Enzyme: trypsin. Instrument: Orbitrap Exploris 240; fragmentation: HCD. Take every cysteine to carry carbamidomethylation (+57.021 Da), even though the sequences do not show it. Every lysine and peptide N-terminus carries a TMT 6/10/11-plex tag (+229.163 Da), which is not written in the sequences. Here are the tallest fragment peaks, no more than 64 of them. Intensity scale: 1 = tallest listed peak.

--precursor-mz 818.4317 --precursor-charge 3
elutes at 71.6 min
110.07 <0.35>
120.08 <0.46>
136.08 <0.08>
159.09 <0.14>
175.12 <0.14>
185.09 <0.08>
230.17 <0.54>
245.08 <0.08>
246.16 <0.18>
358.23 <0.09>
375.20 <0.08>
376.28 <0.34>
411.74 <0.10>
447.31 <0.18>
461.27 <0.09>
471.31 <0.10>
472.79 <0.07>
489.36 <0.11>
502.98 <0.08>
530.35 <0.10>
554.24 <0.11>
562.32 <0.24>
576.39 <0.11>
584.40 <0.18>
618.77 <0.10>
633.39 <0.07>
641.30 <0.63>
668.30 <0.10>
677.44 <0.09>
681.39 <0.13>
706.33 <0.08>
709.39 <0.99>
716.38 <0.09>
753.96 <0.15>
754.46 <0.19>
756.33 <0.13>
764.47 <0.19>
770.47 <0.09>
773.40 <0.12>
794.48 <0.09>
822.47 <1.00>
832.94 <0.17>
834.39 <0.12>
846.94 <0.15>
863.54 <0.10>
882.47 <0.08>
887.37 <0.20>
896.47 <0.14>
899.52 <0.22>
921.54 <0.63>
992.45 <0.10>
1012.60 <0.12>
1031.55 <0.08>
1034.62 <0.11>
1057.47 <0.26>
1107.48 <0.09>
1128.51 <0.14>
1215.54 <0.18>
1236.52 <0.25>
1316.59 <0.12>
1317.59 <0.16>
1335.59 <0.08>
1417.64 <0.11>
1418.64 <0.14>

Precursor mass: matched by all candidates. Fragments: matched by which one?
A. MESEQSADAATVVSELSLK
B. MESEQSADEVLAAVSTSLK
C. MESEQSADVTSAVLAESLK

Option B. Tally of matched b and y ions: 7 for A, 12 for B and 7 for C.

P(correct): 99%
Peaks accounted for: 230.17 (whole tag); 376.28 (y1); 1236.52 (b9); 764.47 (y5); 1317.59 (b10-H2O); 834.39 (b5); 489.36 (y2); 576.39 (y3); 992.45 (b7); 863.54 (y6); 677.44 (y4); 1107.48 (b8); 1335.59 (b10); 706.33 (b4)